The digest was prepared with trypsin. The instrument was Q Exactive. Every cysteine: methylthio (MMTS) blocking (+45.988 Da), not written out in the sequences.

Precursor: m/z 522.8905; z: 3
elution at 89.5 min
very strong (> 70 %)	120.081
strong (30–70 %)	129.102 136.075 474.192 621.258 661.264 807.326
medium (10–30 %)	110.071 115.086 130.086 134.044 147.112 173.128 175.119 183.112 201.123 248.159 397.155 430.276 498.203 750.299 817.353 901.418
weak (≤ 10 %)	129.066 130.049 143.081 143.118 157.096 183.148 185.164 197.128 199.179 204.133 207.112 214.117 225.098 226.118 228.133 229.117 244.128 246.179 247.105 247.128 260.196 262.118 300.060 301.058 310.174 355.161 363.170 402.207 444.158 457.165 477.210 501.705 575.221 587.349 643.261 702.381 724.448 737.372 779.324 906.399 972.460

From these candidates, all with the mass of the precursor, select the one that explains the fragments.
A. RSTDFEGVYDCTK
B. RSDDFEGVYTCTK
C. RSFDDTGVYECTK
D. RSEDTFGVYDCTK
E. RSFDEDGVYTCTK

Select B (RSDDFEGVYTCTK). Matched b and y ions stand at 3 for A, 11 for B, 5 for C, 3 for D and 9 for E.

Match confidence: 99%
Ion assignments:
mz,ion
147.112,y1
248.159,y2
397.155,y3
498.203,y4
661.264,y5
817.353,y7
474.192,b4
621.258,b5
750.299,b6
807.326,b7
906.399,b8
129.102,y1-H2O
130.086,y1-NH3
643.261,y5-H2O
457.165,b4-NH3
779.324,a7
157.096,int GV
120.081,immonium F
136.075,immonium Y